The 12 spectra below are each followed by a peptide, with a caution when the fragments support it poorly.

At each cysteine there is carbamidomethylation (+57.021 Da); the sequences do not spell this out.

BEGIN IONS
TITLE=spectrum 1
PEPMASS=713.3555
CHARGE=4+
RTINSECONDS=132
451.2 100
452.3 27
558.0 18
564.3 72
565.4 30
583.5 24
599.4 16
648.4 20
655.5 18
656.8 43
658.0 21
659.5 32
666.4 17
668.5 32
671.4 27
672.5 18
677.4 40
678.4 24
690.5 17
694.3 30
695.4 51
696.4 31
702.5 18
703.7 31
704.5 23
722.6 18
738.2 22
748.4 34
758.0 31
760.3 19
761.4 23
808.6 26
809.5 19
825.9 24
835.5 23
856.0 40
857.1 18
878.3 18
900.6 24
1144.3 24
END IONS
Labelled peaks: 451.2 -> y3 +FER, 564.3 -> y4 +L, 677.4 -> y5 +L, 748.4 -> y6 +A, 835.5 -> y7 +S, 668.5 -> y12++, 703.7 -> y13++ +A, 738.2 -> b6, 722.6 -> b13++, 758.0 -> b14++ +A, 808.6 -> b15++ +T, 900.6 -> b17++ +LA, 856.0 -> b16-H2O++, 452.3 -> y3 13C, 565.4 -> y4 13C
Interpretation: DFQSLM(ox)AGETSFLATLANTSALLFER isolated at M+1
Match confidence: probable, 85%

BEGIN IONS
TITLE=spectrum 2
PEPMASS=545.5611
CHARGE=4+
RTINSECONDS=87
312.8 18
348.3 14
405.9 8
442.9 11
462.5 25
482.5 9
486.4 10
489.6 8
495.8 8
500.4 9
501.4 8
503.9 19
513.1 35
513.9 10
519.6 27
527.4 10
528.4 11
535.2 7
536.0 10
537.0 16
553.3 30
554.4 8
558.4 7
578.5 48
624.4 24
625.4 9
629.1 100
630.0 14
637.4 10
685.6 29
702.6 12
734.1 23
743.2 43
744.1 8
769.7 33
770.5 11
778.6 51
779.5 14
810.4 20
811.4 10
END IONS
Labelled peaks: 442.9 -> y8++, 486.4 -> y9++ +S, 578.5 -> y11++ +AI, 629.1 -> y12++ +T, 685.6 -> y13++ +L, 743.2 -> y14++ +D, 495.8 -> y14+++, 778.6 -> y15++ +A, 519.6 -> y15+++, 482.5 -> b4, 553.3 -> b5 +A, 624.4 -> b6 +A, 810.4 -> b8 +AD, 513.1 -> b10++ +LT, 769.7 -> y15-H2O++, 535.2 -> b5-H2O, 503.9 -> b10-H2O++, 554.4 -> b5 13C, 625.4 -> b6 13C, 811.4 -> b8 13C
Interpretation: (+26)-LLDNAAADLTAISGQKPLITK
Match confidence: outside chance, 35%

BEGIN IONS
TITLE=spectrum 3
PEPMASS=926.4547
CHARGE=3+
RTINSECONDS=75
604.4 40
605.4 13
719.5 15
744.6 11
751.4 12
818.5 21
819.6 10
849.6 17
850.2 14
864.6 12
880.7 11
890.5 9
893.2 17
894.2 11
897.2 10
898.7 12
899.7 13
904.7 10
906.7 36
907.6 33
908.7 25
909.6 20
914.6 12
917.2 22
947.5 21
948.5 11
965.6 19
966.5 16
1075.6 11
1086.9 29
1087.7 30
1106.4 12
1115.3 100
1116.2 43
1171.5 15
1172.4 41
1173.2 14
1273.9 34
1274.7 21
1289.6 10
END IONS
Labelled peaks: 604.4 -> y5, 719.5 -> y6 +D, 818.5 -> y7 +V, 1075.6 -> y9 +KE, 744.6 -> y13++, 906.7 -> y16++ +RPA, 1115.3 -> y21++, 1273.9 -> y24++ +GFI, 965.6 -> b10, 1289.6 -> b13 +RPA, 947.5 -> y8 or b10-H2O, 1086.9 -> y20++ or b21++, 819.6 -> y7 13C
Interpretation: VMGFIGGTSDRPAPISDKEVDAIMNR isolated at M+1
Match confidence: outside chance, 30%

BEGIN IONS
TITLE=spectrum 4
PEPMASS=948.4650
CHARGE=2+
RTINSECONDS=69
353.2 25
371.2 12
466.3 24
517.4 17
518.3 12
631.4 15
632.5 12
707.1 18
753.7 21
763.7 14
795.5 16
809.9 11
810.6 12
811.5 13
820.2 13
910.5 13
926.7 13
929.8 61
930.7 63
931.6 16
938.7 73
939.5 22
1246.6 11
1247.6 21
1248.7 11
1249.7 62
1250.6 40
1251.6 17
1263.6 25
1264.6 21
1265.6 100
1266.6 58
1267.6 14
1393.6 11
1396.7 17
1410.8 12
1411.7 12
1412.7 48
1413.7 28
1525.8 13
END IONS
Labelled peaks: 517.4 -> y4, 795.5 -> y6 +YD, 910.5 -> y7 +D, 1265.6 -> y10 +P(ox)EI, 1412.7 -> y11 +F, 707.1 -> y11++, 1525.8 -> y12 +I, 763.7 -> y12++, 820.2 -> y13++ +I, 371.2 -> b3 +EQI, 631.4 -> b5 +IF, 353.2 -> b3-H2O, 466.3 -> b4-H2O, 1246.6 -> b10-H2O, 1247.6 -> b10-NH3 or y10-H2O, 1266.6 -> y10 13C, 1413.7 -> y11 13C
Interpretation: EQIIFP(ox)EIDYDKVDR
Match confidence: favoured, 70%

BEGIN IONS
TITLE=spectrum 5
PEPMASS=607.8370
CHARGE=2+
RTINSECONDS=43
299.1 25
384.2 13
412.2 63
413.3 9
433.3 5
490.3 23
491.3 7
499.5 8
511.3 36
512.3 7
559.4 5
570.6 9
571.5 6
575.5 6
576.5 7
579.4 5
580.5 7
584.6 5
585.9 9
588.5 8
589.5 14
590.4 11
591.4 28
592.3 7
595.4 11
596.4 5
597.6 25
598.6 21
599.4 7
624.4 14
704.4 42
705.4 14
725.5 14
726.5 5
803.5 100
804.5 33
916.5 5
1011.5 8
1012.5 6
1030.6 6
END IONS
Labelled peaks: 433.3 -> y5, 490.3 -> y6 +G, 591.4 -> y7 +T, 704.4 -> y8 +L, 803.5 -> y9 +V, 916.5 -> y10 +I, 1030.6 -> y12 +GG, 299.1 -> b4, 412.2 -> b5 +I, 511.3 -> b6 +V, 624.4 -> b7 +L, 725.5 -> b8 +T, 1011.5 -> b12, 384.2 -> a5, 413.3 -> b5 13C, 491.3 -> y6 13C, 512.3 -> b6 13C, 592.3 -> y7 13C, 705.4 -> y8 13C, 726.5 -> b8 13C, 804.5 -> y9 13C, 1012.5 -> b12 13C
Interpretation: (+26)-SAGGIVLTGSAAGK
Match confidence: probable, 90%

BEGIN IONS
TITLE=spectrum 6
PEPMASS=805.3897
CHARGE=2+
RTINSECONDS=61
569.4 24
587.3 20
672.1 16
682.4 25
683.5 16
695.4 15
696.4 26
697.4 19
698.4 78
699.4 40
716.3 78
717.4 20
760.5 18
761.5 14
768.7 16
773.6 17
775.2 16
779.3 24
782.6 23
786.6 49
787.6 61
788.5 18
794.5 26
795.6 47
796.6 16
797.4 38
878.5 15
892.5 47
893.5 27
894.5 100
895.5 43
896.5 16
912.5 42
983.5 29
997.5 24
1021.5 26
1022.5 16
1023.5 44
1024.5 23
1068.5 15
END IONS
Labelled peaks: 698.4 -> y5, 797.4 -> y6 +V, 894.5 -> y7 +P, 1023.5 -> y8 +E, 587.3 -> b5, 716.3 -> b6 +E, 912.5 -> b8 +PV, 997.5 -> a9, 699.4 -> y5 13C, 717.4 -> b6 13C, 895.5 -> y7 13C, 1024.5 -> y8 13C
Interpretation: NEETLEPVP(ox)YFQK
Match confidence: outside chance, 35%

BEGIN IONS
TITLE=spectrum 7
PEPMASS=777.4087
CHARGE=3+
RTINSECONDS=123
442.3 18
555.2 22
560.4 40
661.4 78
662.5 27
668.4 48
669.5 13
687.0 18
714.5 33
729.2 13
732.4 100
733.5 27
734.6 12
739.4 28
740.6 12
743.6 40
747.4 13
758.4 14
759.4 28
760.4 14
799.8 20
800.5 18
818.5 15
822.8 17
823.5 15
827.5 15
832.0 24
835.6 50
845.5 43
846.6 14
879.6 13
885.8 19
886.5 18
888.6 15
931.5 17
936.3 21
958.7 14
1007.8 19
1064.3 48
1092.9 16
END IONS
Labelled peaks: 560.4 -> y5, 661.4 -> y6 +T, 732.4 -> y7 +A, 845.5 -> y8 +L, 958.7 -> y9 +L, 832.0 -> y15++, 888.6 -> y16++ +I, 442.3 -> b5, 668.4 -> b7 +LI, 739.4 -> b8 +A, 687.0 -> b13++, 743.6 -> b14++ +L, 835.6 -> b16++ +LA, 1007.8 -> b19++ +TNE, 1064.3 -> b20++ +L, 1092.9 -> b21++ +G, 827.5 -> y8-H2O, 662.5 -> y6 13C, 669.5 -> b7 13C, 733.5 -> y7 13C, 740.6 -> b8 13C, 846.6 -> y8 13C
Interpretation: GIGDVLIAW(kyn)ENEALLATNELGK
Match confidence: outside chance, 35%

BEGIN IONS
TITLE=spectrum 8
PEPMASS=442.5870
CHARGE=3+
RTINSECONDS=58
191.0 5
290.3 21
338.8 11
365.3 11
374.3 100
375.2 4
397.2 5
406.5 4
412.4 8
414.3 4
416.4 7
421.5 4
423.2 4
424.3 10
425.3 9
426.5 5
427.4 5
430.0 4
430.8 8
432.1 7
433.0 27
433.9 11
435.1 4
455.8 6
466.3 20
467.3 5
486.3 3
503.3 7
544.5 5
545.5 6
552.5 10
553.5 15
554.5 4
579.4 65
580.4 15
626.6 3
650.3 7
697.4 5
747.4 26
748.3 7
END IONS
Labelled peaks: 416.4 -> y4, 503.3 -> y5 +S, 650.3 -> y6 +F, 747.4 -> y7 +P, 374.3 -> y7++, 430.8 -> y8++ +L, 466.3 -> b4, 579.4 -> b5 +L, 290.3 -> b5++, 338.8 -> b6++ +P, 412.4 -> b7++ +F, 455.8 -> b8++ +S, 365.3 -> y7-H2O++, 467.3 -> b4 13C, 580.4 -> b5 13C, 748.3 -> y7 13C
Interpretation: RPVLLPFSPN(deam)GK
Match confidence: probable, 85%

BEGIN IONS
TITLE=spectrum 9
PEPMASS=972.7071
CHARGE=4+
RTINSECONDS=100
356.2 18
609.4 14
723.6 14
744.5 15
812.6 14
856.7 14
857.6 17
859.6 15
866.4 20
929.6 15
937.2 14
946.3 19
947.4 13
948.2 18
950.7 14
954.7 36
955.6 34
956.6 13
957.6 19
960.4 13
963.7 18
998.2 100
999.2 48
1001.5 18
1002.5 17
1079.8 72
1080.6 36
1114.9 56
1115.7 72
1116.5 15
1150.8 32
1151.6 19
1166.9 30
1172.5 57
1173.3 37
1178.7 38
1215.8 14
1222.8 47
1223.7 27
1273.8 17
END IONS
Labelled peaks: 998.2 -> y19++, 1079.8 -> y20++ +Y, 1114.9 -> y21++ +A, 1150.8 -> y22++ +A, 1222.8 -> y24++ +GS, 1178.7 -> y34+++, 356.2 -> b3 +NQL
Interpretation: NQLPSN(deam)FAELNNTGSAAYPAGASTAAGFLSHFVENYR
Match confidence: outside chance, 30%
Next best: NQLPSNFAELNNTGSAAYPAGASTAAGFLSHFVEN(deam)YR, outside chance, 10%; NQLPSNFAELN(deam)NTGSAAYPAGASTAAGFLSHFVENYR, outside chance, 10%; N(deam)QLPSNFAELNNTGSAAYPAGASTAAGFLSHFVENYR, outside chance, 10%

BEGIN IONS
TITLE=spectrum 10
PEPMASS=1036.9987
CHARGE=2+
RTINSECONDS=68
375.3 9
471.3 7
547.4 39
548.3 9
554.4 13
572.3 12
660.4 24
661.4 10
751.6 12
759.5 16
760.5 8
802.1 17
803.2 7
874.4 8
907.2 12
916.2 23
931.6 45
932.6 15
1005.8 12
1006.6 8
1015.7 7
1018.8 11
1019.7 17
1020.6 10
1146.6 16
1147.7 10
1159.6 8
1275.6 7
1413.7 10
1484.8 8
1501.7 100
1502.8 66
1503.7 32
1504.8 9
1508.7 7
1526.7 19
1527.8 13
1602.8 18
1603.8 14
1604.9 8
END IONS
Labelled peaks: 375.3 -> y3 +LSR, 547.4 -> y5 +GD, 660.4 -> y6 +I, 759.5 -> y7 +V, 874.4 -> y8 +D, 931.6 -> y9 +G, 1146.6 -> y11 +NT, 1275.6 -> y12 +E, 1501.7 -> y14 +PE, 751.6 -> y14++, 1602.8 -> y15 +T, 802.1 -> y15++, 916.2 -> y17++ +VE, 471.3 -> b4, 572.3 -> b5 +T, 1413.7 -> b13, 1526.7 -> b14 +I, 1015.7 -> y10-NH3, 1484.8 -> y14-NH3, 907.2 -> y17-H2O++, 554.4 -> b5-H2O, 1508.7 -> b14-H2O, 548.3 -> y5 13C, 661.4 -> y6 13C, 760.5 -> y7 13C, 932.6 -> y9 13C, 1147.7 -> y11 13C, 1502.8 -> y14 13C, 1527.8 -> b14 13C, 1603.8 -> y15 13C
Interpretation: VE(me)VETPEENTGDVIGDLSR
Match confidence: favoured, 65%
Next best: VEVE(me)TPEENTGDVIGDLSR, outside chance, 25%

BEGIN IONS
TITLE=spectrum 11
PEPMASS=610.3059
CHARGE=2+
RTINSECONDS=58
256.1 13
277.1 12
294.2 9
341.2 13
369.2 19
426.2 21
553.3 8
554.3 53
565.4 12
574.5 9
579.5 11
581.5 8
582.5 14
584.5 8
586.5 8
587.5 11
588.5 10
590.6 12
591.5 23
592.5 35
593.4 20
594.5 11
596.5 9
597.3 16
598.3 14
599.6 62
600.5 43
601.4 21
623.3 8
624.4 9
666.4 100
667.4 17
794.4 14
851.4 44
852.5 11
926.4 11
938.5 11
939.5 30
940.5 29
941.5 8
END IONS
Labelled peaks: no assignments
Interpretation: no peptide assigned

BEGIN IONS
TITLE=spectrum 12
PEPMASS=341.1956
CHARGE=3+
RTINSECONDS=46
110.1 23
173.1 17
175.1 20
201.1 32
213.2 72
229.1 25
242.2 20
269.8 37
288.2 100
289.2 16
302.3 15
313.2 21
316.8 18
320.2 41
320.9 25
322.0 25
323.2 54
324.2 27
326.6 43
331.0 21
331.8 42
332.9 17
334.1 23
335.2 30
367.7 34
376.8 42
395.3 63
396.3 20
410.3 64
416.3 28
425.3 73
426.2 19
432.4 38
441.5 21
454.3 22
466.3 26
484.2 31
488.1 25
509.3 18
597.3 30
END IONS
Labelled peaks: 175.1 -> y1 +R, 288.2 -> y2 +L, 425.3 -> y3 +H, 269.8 -> y4++ +L, 320.2 -> y5++ +T, 376.8 -> y6++ +I, 432.4 -> y7++ +E(-h2o), 484.2 -> b5, 597.3 -> b6 +L, 367.7 -> b7++ +H, 242.2 -> a3, 335.2 -> precursor-H2O+++, 110.1 -> Imm-H, 426.2 -> y3 13C
Interpretation: GTE(-h2o)ITLHLR
Match confidence: uncertain, 55%
Next best: GT(-h2o)EITLHLR, outside chance, 30%

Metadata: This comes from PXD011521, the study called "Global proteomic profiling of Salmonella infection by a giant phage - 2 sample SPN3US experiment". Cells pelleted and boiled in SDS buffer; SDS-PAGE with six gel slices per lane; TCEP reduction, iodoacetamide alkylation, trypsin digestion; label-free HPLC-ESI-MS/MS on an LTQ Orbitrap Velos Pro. The proteins had been digested by trypsin. The instrument in this experiment was LTQ Orbitrap Velos. MS2 resolution: low (0.5 m/z tolerance).